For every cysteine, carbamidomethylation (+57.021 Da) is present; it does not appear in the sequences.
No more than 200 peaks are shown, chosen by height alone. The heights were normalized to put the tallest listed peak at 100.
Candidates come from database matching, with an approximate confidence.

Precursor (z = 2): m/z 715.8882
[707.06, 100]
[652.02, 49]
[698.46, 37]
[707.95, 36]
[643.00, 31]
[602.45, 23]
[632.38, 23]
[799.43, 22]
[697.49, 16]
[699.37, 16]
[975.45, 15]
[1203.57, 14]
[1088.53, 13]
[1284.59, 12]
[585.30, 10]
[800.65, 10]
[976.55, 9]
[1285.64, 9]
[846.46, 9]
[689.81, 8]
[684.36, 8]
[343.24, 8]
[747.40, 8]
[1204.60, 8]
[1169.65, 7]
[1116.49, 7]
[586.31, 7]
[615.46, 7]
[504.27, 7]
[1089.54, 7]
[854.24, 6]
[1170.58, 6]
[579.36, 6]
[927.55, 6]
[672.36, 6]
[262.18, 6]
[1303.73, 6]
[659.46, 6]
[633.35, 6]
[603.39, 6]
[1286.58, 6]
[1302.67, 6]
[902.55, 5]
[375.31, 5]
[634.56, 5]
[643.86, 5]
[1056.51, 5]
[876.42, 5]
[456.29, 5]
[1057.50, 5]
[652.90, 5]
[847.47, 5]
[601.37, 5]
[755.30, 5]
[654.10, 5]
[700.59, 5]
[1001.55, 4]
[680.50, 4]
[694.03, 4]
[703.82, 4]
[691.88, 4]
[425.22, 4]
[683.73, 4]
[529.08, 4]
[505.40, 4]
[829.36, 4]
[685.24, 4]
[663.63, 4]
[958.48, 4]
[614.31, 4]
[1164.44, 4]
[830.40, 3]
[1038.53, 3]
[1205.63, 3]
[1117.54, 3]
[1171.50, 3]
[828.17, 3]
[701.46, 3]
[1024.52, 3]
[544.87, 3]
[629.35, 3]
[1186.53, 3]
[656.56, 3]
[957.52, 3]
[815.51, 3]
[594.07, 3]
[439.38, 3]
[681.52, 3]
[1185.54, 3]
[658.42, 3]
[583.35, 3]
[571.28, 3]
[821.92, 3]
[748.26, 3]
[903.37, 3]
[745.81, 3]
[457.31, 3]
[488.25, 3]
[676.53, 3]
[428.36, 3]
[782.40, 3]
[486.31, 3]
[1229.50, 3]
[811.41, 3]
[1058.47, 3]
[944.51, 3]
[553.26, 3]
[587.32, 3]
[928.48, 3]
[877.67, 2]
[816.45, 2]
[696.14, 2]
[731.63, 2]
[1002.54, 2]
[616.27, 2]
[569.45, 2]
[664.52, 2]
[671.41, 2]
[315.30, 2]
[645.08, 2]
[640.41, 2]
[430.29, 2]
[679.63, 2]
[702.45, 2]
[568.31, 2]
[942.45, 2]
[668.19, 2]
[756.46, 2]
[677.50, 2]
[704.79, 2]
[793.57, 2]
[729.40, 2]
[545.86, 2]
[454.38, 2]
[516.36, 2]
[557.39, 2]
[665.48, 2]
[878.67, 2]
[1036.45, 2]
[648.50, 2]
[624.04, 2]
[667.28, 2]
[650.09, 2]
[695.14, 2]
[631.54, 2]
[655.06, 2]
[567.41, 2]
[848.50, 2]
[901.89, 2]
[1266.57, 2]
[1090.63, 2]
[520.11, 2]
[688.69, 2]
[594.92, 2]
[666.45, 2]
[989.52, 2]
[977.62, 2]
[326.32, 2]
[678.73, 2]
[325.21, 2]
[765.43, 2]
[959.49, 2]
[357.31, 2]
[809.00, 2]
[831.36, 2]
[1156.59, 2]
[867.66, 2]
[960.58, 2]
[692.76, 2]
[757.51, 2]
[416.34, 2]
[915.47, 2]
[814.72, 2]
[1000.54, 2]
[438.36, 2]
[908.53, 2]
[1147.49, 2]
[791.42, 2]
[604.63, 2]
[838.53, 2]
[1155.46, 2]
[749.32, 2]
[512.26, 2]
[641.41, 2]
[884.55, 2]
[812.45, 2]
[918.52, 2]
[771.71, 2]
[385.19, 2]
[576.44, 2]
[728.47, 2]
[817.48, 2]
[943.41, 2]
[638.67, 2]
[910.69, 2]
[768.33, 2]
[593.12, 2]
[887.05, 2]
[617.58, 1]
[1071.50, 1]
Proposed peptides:
1) KVDIEVDKEIDK (near certain, 99%)
Mods: none
Elemental formula: C62H107N15O23
Calculated monoisotopic mass: 1429.7664 Da
Mass error: -3.2 ppm
Intensity explained: 45%
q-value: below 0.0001
Precursor neutral mass: 1429.762 Da
Ion assignments: 262.18 (y2); 343.24 (b3); 375.31 (y3); 456.29 (b4); 504.27 (y4); 568.31 (b5-NH3); 585.30 (b5); 602.45 (y10++); 614.31 (y5-H2O); 632.38 (y5); 633.35 (y5 M+1); 643.00 (b11++ or y11-H2O++); 652.02 (y11++); 684.36 (b6); 685.24 (b6 M+1); 707.06 (p-H2O++); 729.40 (y6-H2O); 747.40 (y6); 748.26 (y6 M+1); 782.40 (b7-NH3); 799.43 (b7); 846.46 (y7); 847.47 (y7 M+1); 927.55 (b8); 928.48 (b8 M+1); 957.52 (y8-H2O); 958.48 (y8-NH3); 959.49 (y8-NH3 M+1); 975.45 (y8); 976.55 (y8 M+1); 1038.53 (b9-H2O); 1056.51 (b9); 1088.53 (y9); 1089.54 (y9 M+1); 1169.65 (b10); 1170.58 (b10 M+1); 1203.57 (y10); 1204.60 (y10 M+1); 1284.59 (b11); 1302.67 (y11)

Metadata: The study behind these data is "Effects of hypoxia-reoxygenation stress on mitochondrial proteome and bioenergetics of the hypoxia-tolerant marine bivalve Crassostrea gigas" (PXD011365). Sample source (organism): Magallana gigas. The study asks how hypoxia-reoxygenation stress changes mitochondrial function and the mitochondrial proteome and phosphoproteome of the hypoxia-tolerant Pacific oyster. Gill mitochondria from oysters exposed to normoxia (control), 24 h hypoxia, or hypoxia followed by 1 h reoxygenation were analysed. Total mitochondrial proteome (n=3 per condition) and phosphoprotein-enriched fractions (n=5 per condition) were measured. Experimental condition: material: gill mitochondria; extract: phosphoprotein-enriched mitochondrial proteins. The peptides result from digestion with trypsin. Expect fragment mass errors of up to 0.5 m/z.